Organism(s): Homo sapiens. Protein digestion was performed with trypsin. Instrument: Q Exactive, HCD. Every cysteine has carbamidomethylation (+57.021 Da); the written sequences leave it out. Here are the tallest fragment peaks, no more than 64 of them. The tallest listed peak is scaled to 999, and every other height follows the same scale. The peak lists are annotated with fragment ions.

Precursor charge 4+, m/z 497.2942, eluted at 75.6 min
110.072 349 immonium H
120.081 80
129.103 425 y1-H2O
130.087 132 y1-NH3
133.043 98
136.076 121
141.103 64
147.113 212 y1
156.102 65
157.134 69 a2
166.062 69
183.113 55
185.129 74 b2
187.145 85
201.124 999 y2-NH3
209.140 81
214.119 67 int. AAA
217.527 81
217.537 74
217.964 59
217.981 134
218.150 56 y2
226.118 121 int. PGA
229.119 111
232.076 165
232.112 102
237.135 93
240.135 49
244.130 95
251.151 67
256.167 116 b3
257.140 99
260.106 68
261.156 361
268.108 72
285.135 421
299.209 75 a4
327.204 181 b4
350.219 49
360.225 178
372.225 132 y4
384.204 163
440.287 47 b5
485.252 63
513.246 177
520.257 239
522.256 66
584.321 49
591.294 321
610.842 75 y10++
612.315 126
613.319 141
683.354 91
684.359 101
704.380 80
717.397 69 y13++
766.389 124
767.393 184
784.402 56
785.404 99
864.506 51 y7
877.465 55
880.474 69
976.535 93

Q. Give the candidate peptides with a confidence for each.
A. LAAAILGGVDQIHIK(+114.04)PGAK (99%)
Probable co-eluting peptide: DIFHVATLACVNK/3 at m/z 496.60, with b2 (229.119), y2 (261.156), y3 (360.225), b4 (513.246), y4 (520.257), y5 (591.294), b5 (612.315), b6 (683.354), y6 (704.380), b7 (784.402)